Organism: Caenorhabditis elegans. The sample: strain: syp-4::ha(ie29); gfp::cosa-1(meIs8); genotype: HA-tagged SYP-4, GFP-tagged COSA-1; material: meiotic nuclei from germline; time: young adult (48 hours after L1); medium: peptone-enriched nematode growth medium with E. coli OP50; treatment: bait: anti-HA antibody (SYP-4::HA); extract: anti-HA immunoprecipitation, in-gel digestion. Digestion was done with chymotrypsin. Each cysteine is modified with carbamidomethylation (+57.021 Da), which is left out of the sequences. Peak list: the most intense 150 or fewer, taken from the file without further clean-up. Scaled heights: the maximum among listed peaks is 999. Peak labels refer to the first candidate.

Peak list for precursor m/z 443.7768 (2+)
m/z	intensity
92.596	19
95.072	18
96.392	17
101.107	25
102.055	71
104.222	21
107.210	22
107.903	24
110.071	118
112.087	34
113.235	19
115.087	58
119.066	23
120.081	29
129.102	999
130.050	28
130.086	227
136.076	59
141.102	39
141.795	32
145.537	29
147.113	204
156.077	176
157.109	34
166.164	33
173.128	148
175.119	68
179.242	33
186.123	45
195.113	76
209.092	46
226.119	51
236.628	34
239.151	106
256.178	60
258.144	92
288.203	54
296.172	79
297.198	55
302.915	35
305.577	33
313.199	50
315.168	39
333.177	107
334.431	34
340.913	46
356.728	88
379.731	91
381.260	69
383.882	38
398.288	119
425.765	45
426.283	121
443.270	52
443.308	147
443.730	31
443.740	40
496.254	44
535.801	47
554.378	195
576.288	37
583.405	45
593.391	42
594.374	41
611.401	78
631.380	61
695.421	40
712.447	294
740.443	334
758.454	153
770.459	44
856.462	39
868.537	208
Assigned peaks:
mz,ion
101.107,Imm-K
102.055,Imm-E
112.087,Imm-R-NH3
129.102,y(1)-H2O
130.086,y(1)-NH3
147.113,y(1)
239.151,b(2)-NH3
256.178,b(2)
258.144,y(2)-H2O
296.172,b(3)-NH3
297.198,b(6)-H2O++
313.199,b(3)
315.168,y(3)-H2O
333.177,y(3)
398.288,a(4)
426.283,b(4)
554.378,b(5)
583.405,a(6)
593.391,b(6)-H2O
594.374,b(6)-NH3
611.401,b(6)
631.380,y(6)
712.447,a(7)
740.443,b(7)
770.459,y(7)-NH3
Peptide call: VRGIKGEK - 99%
Modifications: none
Formula: C38H71N13O11
Precursor mass error: -0.6 ppm
Matched intensity: 57%
Source protein: Malate dehydrogenase, mitochondrial (mdh-2, O02640)
Organism: Caenorhabditis elegans
Neutral mass: 885.539 Da
Peptide ends: one end was not made by the enzyme
Residues the ladder does not order: V1-R2